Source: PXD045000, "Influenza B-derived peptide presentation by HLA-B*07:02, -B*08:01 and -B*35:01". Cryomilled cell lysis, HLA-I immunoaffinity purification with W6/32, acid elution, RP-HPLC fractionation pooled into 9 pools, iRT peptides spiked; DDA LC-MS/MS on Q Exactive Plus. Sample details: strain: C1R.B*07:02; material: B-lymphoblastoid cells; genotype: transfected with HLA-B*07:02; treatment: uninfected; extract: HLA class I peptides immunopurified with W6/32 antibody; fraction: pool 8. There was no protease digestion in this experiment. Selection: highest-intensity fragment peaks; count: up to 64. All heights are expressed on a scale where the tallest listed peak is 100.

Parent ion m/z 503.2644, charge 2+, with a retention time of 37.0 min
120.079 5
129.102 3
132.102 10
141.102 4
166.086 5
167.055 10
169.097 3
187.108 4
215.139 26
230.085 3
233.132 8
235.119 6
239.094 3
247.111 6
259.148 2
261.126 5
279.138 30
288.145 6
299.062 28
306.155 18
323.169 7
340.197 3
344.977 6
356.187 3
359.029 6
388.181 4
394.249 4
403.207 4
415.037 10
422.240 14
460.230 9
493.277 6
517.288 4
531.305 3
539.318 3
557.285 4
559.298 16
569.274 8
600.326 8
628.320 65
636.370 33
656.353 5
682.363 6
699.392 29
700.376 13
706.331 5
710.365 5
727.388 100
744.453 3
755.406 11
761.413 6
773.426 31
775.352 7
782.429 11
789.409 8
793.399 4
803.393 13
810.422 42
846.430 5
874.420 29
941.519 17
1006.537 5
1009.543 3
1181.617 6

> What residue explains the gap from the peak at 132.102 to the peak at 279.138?
Peak-to-peak difference 147.036; matches methionine (M) with oxidation, residue mass 147.035.

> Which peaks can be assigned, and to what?
132.102	y1+
141.102	a2+
169.097	b2+
215.139	y2-CH4SO+
261.126	y2-H2O+
279.138	y2+
288.145	b3-H2O+
306.155	b3+
323.169	internal PPQ
403.207	b4+
422.240	internal PPQV
460.230	internal HPPQ
539.318	y5-CH4SO+
557.285	internal PHPPQ
569.274	internal PPQVM[+15.9949]
600.326	a6+
628.320	b6+
636.370	y6-CH4SO+
656.353	internal PHPPQV
699.392	a7+
700.376	y6+
710.365	b7-NH3+
727.388	b7+
773.426	y7-CH4SO+
810.422	b8-CH4SO+
846.430	a8+
874.420	b8+

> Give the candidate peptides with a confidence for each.
APHPPQVM[+15.9949]L
Probability: 99%

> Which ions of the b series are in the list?
b2, b3, b4, b6, b7 and b8.

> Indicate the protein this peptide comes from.
Ataxin-2-like protein (ATXN2L, Q8WWM7), residues 982 to 990.

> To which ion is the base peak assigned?
That peak, m/z 727.388, is b7+: the first 7 residues (APHPPQV), charge 1+.